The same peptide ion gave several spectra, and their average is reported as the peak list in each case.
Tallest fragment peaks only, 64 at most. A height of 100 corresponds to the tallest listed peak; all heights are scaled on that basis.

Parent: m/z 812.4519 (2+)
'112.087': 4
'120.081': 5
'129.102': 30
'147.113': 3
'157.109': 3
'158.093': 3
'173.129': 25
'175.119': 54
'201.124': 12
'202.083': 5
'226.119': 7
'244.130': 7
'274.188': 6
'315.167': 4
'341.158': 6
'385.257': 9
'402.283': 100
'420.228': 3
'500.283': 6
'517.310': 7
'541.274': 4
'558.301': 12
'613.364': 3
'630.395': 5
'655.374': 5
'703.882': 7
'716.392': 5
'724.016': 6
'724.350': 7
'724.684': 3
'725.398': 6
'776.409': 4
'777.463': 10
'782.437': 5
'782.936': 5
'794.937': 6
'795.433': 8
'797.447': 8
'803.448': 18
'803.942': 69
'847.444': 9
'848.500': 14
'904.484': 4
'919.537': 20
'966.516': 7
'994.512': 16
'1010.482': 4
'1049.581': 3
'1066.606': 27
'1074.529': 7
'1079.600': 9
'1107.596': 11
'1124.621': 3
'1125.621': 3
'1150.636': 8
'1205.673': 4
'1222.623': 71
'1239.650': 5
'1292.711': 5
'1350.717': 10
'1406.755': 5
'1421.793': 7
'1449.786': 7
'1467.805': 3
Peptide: SLNSRFAAFIDKVR (very strong)
Modified residues: none; Molecular formula: C73H118N22O20; Calculated mass: 1622.8893 Da; Bond coverage: 11 of 13
Marked peaks:
'112.087': 4 "imm R-NH3"
'120.081': 5 "imm F"
'129.102': 30 "n/a"
'147.113': 3 "n/a"
'157.109': 3 "y1-H2O"
'158.093': 3 "y1-NH3"
'173.129': 25 "a2"
'175.119': 54 "y1"
'201.124': 12 "b2"
'202.083': 5 "int NS"
'226.119': 7 "n/a"
'244.130': 7 "int DK"
'274.188': 6 "y2"
'315.167': 4 "b3"
'341.158': 6 "n/a"
'385.257': 9 "y3-NH3"
'402.283': 100 "y3"
'420.228': 3 "n/a"
'500.283': 6 "y4-NH3"
'517.310': 7 "y4"
'541.274': 4 "b5-NH3"
'558.301': 12 "b5"
'613.364': 3 "y5-NH3"
'630.395': 5 "y5"
'655.374': 5 "y11²⁺"
'703.882': 7 "y12-NH3²⁺"
'716.392': 5 "b13-H2O²⁺"
'724.016': 6 "n/a"
'724.350': 7 "n/a"
'724.684': 3 "n/a"
'725.398': 6 "b13²⁺"
'776.409': 4 "b7"
'777.463': 10 "y6"
'782.437': 5 "n/a"
'782.936': 5 "n/a"
'794.937': 6 "n/a"
'795.433': 8 "n/a"
'797.447': 8 "n/a"
'803.448': 18 "prec-H2O²⁺"
'803.942': 69 "prec-NH3²⁺"
'847.444': 9 "b8"
'848.500': 14 "y7"
'904.484': 4 "n/a"
'919.537': 20 "y8"
'966.516': 7 "a9"
'994.512': 16 "b9"
'1010.482': 4 "n/a"
'1049.581': 3 "y9-NH3"
'1066.606': 27 "y9"
'1074.529': 7 "n/a"
'1079.600': 9 "a10"
'1107.596': 11 "b10"
'1124.621': 3 "n/a"
'1125.621': 3 "n/a"
'1150.636': 8 "n/a"
'1205.673': 4 "y10-NH3"
'1222.623': 71 "b11"
'1239.650': 5 "n/a"
'1292.711': 5 "y11-NH3"
'1350.717': 10 "b12"
'1406.755': 5 "y12-NH3"
'1421.793': 7 "a13"
'1449.786': 7 "b13"
'1467.805': 3 "n/a"

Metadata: The sample was sourced from Homo sapiens. Dissociation method: HCD.